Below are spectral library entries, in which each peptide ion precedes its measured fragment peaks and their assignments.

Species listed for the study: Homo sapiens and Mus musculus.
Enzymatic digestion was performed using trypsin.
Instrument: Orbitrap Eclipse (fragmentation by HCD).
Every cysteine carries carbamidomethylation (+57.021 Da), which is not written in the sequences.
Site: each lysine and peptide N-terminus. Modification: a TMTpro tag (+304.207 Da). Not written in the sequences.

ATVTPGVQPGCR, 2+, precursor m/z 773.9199
155.081 9 internal-PG
158.092 4 y1-NH3
175.119 14 y1
181.475 14
208.108 4
218.059 6 internal-GC
226.155 4
230.170 4
233.180 8
254.150 9 internal-PGV
271.176 5
275.117 5
305.214 13 cleaved tag
315.112 10 internal-PGC
318.123 8 y2-NH3
332.139 5
348.257 13 a1
354.214 4
355.197 5 internal-VTPG
375.144 7 y3-NH3
376.251 24 b1
382.208 19 internal-PGVQ
429.191 13
433.273 4
459.289 4 b2-H2O
472.197 49 y4-NH3
477.299 22 b2
483.257 5
489.224 42 y4
548.372 10 a3
558.357 6 b3-H2O
576.367 19 b3
582.245 7
600.256 8 y5-NH3
617.282 7 y5
633.389 5
659.404 5 b4-H2O
677.415 29 b4
810.391 6
831.489 11 b6
853.398 16 y8-NH3
870.424 50 y8
927.445 9
930.557 8 b7
954.445 4 y9-NH3
971.472 15 y9
1070.540 14 y10
1127.561 5
1171.588 22 y11
1242.626 8
1296.639 4
1314.659 8
1317.669 5
1324.648 4
1341.671 17
1345.680 4
1346.685 4
1347.687 4
1367.684 4
1368.672 20
1371.680 6
1374.691 6
1385.696 100
1391.714 28
Assignment confidence: 0.99

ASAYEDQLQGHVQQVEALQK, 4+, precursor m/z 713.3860
120.081 5
136.075 15 immonium Y
138.055 6
157.097 7
181.475 30
185.092 12
221.128 14
230.170 8
233.180 8
244.093 6 internal-DQ
249.123 8
254.113 7
281.188 6
281.679 6 y2-NH3 2+
305.214 17 cleaved tag
376.251 6 b1
388.288 8
413.203 17
418.298 6
422.215 6 internal-QGHV
451.320 100 y1
463.284 7 b2
500.236 5
534.321 28 b3
550.274 6
561.368 6 y2-H2O
562.352 22 y2-NH3
564.404 41
579.379 35 y2
677.415 6
677.488 9
678.491 11
692.462 10 y3
697.384 24 b4
738.874 9
739.375 16
752.872 15 b11 2+
753.373 22 b11 2+ iso1
763.499 6 y4
792.515 17
793.518 21
802.406 8 b12 2+
802.907 14 b12 2+ iso1
806.455 6
826.427 15 b5
866.435 13 b13 2+
866.936 25 b13 2+ iso1
875.449 8
906.603 5
916.967 7
922.453 5
930.464 14 b14 2+
930.965 22 b14 2+ iso1
941.454 16 b6
980.501 6
993.634 5
1045.021 7
1069.512 12 b7
1090.687 5
1091.690 5
1182.596 7 b8
1311.659 6
1367.676 7 b10
1368.680 7 b10 iso1
Assignment confidence: 0.99

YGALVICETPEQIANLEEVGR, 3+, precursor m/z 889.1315
136.075 3 immonium Y
158.092 3 y1-NH3
175.119 8 y1
181.472 12
181.479 26
183.113 3
199.108 10 internal-TP
213.087 5
215.114 4 y2-NH3
227.103 14 internal-PE
228.134 3 internal-NL
232.140 11 y2
240.097 2
244.129 4
262.085 4 internal-CE-CO
274.122 4 internal-IC
290.080 12 internal-CE
299.171 3 internal-IAN
305.215 5 cleaved tag
312.155 3
314.182 3 y3-NH3
331.209 11 y3
355.161 26 internal-PEQ
355.214 3
373.117 4 internal-CET-H2O
391.128 8 internal-CET
403.164 3 internal-ICE
404.748 3
440.250 3
440.283 4 a1
442.242 2 y4-H2O
451.320 4
460.251 12 y4
468.246 3 internal-PEQI
468.278 13 b1
525.299 10 b2
568.342 7 a3
589.294 9 y5
595.333 3
596.336 55 b3
653.323 3 internal-PEQIAN
681.425 8 a4
702.378 8 y6
708.418 4
709.420 100 b4
780.493 8 a5
799.394 4 y7-NH3
807.489 3
808.488 81 b5
816.421 12 y7
887.457 35 y8
921.572 23 b6
990.592 4
1000.542 15 y9
1081.603 3 b7
1111.574 8 y10-NH3
1128.599 15 y10
1210.646 5 b8
1257.642 6 y11
1311.697 4 b9
1337.674 4 y12-NH3
1354.695 55 y12
1411.716 3
1455.743 4 y13
Assignment confidence: 0.99

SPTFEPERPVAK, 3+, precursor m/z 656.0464
120.081 12 immonium F
181.477 47
199.108 14
230.170 35
232.177 12
233.180 29
305.215 41 cleaved tag
364.252 29 a1
366.177 24
383.204 11 internal-PER
388.288 15
392.247 95 b1
451.320 49 y1
475.219 15 internal-PTFE
521.289 11
522.358 32 y2
537.303 11
550.842 31 y7 2+
579.379 11
590.347 23 b3
634.374 16
718.479 50 y4
721.425 11
733.442 20
737.416 20 b4
787.947 28 y11 2+
788.449 32 y11 2+ iso1
831.966 11
861.496 11
866.458 42 b5
894.986 12
902.998 36
903.499 84
905.505 34
906.509 40
939.539 18
940.540 27
943.549 11
944.552 12
945.557 15
1100.675 20 y7
1150.604 12
1150.679 18
1155.691 14
1156.698 16
1373.687 10
1413.751 16
1414.752 36
1418.766 14
1420.771 13
1573.820 13
1575.883 13
1626.835 15
1627.831 29
1639.868 11
1643.855 64
1644.857 100
1651.875 25
1652.879 31
1655.888 36
1656.893 46
1672.852 13
1673.854 16
1677.861 11
Assignment confidence: 0.99